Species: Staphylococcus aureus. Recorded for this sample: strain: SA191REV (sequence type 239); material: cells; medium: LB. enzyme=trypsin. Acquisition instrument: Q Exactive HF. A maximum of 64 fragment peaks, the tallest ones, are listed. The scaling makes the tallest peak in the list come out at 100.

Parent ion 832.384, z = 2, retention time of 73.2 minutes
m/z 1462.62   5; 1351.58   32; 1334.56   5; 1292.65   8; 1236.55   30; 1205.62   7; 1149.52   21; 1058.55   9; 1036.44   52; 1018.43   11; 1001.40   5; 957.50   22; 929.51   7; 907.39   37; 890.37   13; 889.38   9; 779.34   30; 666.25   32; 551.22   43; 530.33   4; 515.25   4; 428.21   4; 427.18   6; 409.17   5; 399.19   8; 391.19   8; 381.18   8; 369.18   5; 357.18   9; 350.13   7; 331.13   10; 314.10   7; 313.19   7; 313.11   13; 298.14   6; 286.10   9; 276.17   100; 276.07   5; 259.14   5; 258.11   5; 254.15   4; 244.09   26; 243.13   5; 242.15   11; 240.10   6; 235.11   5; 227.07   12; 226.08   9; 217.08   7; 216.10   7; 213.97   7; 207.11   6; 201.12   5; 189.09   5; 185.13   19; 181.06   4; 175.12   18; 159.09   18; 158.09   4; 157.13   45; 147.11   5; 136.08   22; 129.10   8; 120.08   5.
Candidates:
- ALQDSLEQLDC(+57.02)DTR, very strong
Modified residues: carbamidomethylation on C11; Elemental formula: C66H110N20O28S; Theoretical neutral mass: 1662.7519 Da; Explained intensity: 74%; Cleavages seen: 12 of 13; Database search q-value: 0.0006; Taxon: Staphylococcus aureus; Termini: one end was not made by the enzyme
Identified fragments:
m/z 1462.62   5 y12-NH3; 1351.58   32 y11; 1334.56   5 y11-NH3; 1292.65   8 ?; 1236.55   30 y10; 1205.62   7 ?; 1149.52   21 y9; 1058.55   9 ?; 1036.44   52 y8; 1018.43   11 y8-H2O; 1001.40   5 ?; 957.50   22 ?; 929.51   7 ?; 907.39   37 y7; 890.37   13 y7-NH3; 889.38   9 y7-H2O; 779.34   30 y6; 666.25   32 y5; 551.22   43 y4; 530.33   4 ?; 515.25   4 b5; 428.21   4 b4; 427.18   6 ?; 409.17   5 ?; 399.19   8 ?; 391.19   8 y3; 381.18   8 ?; 369.18   5 ?; 357.18   9 internal LQD; 350.13   7 ?; 331.13   10 internal QDS; 314.10   7 ?; 313.19   7 b3; 313.11   13 internal QDS-H2O; 298.14   6 ?; 286.10   9 ?; 276.17   100 y2; 276.07   5 internal DC(+57.02); 259.14   5 y2-NH3; 258.11   5 internal EQ; 254.15   4 ?; 244.09   26 internal QD; 243.13   5 internal LE; 242.15   11 internal LQ; 240.10   6 internal EQ-H2O; 235.11   5 ?; 227.07   12 ?; 226.08   9 ?; 217.08   7 internal DT; 216.10   7 internal QD-CO; 213.97   7 ?; 207.11   6 ?; 201.12   5 internal SL; 189.09   5 internal DT-CO; 185.13   19 b2; 181.06   4 ?; 175.12   18 y1; 159.09   18 ?; 158.09   4 y1-NH3; 157.13   45 a2; 147.11   5 ?; 136.08   22 ?; 129.10   8 ?; 120.08   5 ?.